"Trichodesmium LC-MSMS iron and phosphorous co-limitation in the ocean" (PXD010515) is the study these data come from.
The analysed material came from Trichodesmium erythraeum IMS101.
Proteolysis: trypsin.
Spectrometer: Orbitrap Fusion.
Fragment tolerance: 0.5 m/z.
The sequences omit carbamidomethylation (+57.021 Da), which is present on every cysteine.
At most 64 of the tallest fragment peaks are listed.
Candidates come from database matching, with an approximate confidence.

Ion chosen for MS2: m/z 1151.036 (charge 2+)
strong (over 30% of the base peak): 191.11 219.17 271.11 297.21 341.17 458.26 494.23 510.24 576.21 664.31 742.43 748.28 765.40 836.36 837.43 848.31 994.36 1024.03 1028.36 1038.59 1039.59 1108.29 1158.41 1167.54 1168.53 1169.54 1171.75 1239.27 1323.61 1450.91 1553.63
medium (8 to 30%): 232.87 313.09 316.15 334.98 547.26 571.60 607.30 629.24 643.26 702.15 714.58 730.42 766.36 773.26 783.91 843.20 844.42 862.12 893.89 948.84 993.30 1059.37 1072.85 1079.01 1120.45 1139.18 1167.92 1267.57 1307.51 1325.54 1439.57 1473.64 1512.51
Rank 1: AFLDSSQNDGVESDATGIATFR
ID confidence: 90%
Modifications: none
Formula: C97H149N27O38
Calculated mass: 2300.0557 Da
Cleavages seen: 9 of 21
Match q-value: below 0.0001
Measured neutral mass: 2300.057 Da
Residues the ladder does not order: A1-F2, L3-D9, G10-V11, S13-D14, A19-R22
Annotated peaks: 494.23 = y4, 607.30 = y5 +I, 664.31 = y6 +G, 765.40 = y7 +T, 836.36 = y8 +A, 1038.59 = y10 +SD, 1167.54 = y11 +E, 1323.61 = y13 +GV, 219.17 = b2 +AF, 191.11 = a2, 766.36 = y7 13C, 837.43 = y8 13C